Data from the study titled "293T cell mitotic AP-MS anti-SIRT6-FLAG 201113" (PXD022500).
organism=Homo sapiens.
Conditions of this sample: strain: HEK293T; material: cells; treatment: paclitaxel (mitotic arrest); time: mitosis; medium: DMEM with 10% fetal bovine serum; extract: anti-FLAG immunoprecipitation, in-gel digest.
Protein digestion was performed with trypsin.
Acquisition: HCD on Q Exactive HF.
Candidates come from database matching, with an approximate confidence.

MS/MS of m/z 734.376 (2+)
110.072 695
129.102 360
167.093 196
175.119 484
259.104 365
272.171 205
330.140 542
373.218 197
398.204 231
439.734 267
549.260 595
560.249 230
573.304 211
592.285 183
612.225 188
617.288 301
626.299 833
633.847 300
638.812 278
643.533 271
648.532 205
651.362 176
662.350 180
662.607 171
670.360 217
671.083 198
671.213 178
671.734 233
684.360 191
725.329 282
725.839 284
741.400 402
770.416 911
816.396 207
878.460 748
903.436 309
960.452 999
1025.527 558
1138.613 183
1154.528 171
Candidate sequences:
1. SGNALFHASTLH[Carbamidomethyl]R: likely
Measured neutral mass: 1466.737 Da
Fragment matches:
110.072 695 H immonium
129.102 360 ?
167.093 196 ?
175.119 484 y1
259.104 365 b3
272.171 205 ?
330.140 542 b4
373.218 197 ?
398.204 231 ?
439.734 267 y7^2+
549.260 595 ?
560.249 230 ?
573.304 211 ?
592.285 183 ?
612.225 188 ?
617.288 301 ?
626.299 833 ?
633.847 300 ?
638.812 278 b12-NH3^2+
643.533 271 ?
648.532 205 ?
651.362 176 ?
662.350 180 y11^2+
662.607 171 ?
670.360 217 y5
671.083 198 ?
671.213 178 ?
671.734 233 ?
684.360 191 ?
725.329 282 ?
725.839 284 ?
741.400 402 y6
770.416 911 ?
816.396 207 ?
878.460 748 y7
903.436 309 ?
960.452 999 ?
1025.527 558 y8
1138.613 183 y9
1154.528 171 ?